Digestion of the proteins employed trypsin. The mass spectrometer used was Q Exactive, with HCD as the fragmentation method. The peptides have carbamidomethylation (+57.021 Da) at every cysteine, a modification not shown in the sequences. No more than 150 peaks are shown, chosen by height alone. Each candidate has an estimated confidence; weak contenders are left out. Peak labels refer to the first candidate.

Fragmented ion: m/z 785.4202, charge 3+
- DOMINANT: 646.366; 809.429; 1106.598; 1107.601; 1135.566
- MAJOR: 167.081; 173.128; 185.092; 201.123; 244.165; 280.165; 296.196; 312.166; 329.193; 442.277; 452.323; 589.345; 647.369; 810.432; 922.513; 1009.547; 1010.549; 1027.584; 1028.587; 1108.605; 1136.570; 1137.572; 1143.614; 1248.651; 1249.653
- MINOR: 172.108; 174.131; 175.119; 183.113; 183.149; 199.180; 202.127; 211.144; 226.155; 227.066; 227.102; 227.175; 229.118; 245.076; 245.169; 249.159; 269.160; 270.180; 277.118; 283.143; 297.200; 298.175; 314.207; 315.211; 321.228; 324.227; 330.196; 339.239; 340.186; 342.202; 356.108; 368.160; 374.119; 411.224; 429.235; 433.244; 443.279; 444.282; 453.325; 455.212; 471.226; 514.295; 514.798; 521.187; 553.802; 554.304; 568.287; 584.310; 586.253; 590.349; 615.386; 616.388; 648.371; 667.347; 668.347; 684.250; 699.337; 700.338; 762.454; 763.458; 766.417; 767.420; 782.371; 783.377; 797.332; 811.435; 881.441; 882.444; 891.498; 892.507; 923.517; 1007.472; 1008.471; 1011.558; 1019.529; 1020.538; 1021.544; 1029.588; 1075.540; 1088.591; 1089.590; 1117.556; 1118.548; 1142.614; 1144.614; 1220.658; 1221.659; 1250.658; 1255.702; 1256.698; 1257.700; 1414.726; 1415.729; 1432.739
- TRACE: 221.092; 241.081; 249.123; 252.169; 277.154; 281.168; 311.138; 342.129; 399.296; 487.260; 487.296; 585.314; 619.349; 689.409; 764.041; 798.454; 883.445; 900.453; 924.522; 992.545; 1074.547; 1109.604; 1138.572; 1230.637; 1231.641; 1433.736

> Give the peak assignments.
y1+: 175.119
y3+: 329.193
y4+: 442.277
y5+: 589.345
y6+: 646.366
y7+: 809.429
y8+: 922.513
y9+: 1009.547
y10+: 1106.598
y10++: 553.802
b2+: 226.155
b3+: 339.239
b4+: 452.323
b5+: 615.386
b6+: 762.454
b7+: 891.498
b8+: 1020.538
b9+: 1135.566
b9++: 568.287
b10+: 1248.651
b12+: 1432.739
y3-NH3+: 312.166
y10-H2O+: 1088.591
b3-H2O+: 321.228
b9-H2O+: 1117.556
b10-H2O+: 1230.637
b12-H2O+: 1414.726
a8+: 992.545
a10+: 1220.658
internal PS-H2O: 167.081
internal PI-CO: 183.149
internal PS: 185.092
internal II-CO: 199.180
internal PI: 211.144
internal YG: 221.092
internal ED-H2O: 227.066
internal II: 227.175
internal DI: 229.118
internal ED: 245.076
internal FE-CO: 249.123
internal IY-CO: 249.159
internal FE: 277.118
internal IY: 277.154
internal IPS-H2O: 280.165
internal YF-CO: 283.143
internal IPS: 298.175
internal YF: 311.138
internal PII: 324.227
internal EED-H2O: 356.108
internal YGF: 368.160
internal EED: 374.119
internal EDIP: 455.212
internal FEED: 521.187
internal IPS-H2O isotope: 281.168
y3+ isotope: 330.196
y4+ isotope: 443.279
b4+ isotope: 453.325
y10++ isotope: 554.304
y5+ isotope: 590.349
b5+ isotope: 616.388
y6+ isotope: 647.369
y6+ 2nd isotope: 648.371
b6+ isotope: 763.458
y7+ isotope: 810.432
y7+ 2nd isotope: 811.435
b7+ isotope: 892.507
y8+ isotope: 923.517
y8+ 2nd isotope: 924.522
y9+ isotope: 1010.549
y9+ 2nd isotope: 1011.558
b8+ isotope: 1021.544
y10-H2O+ isotope: 1089.590
y10+ isotope: 1107.601
y10+ 2nd isotope: 1108.605
y10+ 3rd isotope: 1109.604
b9+ isotope: 1136.570
b9+ 2nd isotope: 1137.572
b9+ 3rd isotope: 1138.572
a10+ isotope: 1221.659
b10-H2O+ isotope: 1231.641
b10+ isotope: 1249.653
b10+ 2nd isotope: 1250.658
b12-H2O+ isotope: 1415.729
b12+ isotope: 1433.736

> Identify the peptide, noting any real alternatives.
KPIIYFEEDIPSIYGFLPGR - very strong
Likely interfering peptide: ISIIDPELMLTVPK (2+, m/z 784.95): b2+ 201.123, y2+ 244.165, b3+ 314.207, y4+ 444.282, y9+ 1027.584, y10+ 1142.614, y11+ 1255.702